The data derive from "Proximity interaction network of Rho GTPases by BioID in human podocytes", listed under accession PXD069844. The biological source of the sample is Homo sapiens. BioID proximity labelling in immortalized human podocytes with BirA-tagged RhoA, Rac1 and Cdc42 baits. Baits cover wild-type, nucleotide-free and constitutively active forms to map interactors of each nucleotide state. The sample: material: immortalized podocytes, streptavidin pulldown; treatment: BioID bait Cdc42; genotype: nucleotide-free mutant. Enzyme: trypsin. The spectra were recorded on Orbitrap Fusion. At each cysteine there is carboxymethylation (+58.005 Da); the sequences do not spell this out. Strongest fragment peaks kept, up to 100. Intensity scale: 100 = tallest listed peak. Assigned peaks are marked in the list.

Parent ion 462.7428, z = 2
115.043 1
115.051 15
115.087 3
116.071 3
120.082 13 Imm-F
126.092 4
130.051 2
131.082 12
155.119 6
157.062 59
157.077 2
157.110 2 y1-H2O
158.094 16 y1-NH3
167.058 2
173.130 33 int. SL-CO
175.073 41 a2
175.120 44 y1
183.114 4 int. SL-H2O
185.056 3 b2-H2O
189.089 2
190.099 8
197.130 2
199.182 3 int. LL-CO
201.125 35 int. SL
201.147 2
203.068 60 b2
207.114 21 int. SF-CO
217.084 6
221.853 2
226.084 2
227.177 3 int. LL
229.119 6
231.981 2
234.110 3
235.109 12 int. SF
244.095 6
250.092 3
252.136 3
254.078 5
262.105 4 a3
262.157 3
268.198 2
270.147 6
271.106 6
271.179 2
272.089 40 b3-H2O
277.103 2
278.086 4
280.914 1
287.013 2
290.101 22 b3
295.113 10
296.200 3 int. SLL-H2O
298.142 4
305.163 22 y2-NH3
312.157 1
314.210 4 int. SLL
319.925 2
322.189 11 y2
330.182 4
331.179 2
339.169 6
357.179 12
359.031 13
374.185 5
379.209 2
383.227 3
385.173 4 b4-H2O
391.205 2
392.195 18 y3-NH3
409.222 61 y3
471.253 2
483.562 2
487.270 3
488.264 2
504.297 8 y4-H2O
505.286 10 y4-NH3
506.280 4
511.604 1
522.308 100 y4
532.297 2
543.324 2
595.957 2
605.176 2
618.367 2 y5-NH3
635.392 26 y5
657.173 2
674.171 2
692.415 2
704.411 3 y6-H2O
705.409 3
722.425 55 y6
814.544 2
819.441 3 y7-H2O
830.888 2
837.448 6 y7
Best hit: SDSLLSFR
How sure: 99%
Modifications: none | Elemental formula: C40H65N11O14 | Calculated mass: 923.4712 Da | Precursor mass error: -0.2 ppm | Explained intensity: 71% | Taxon: Homo sapiens | Residues whose order the peaks leave open: none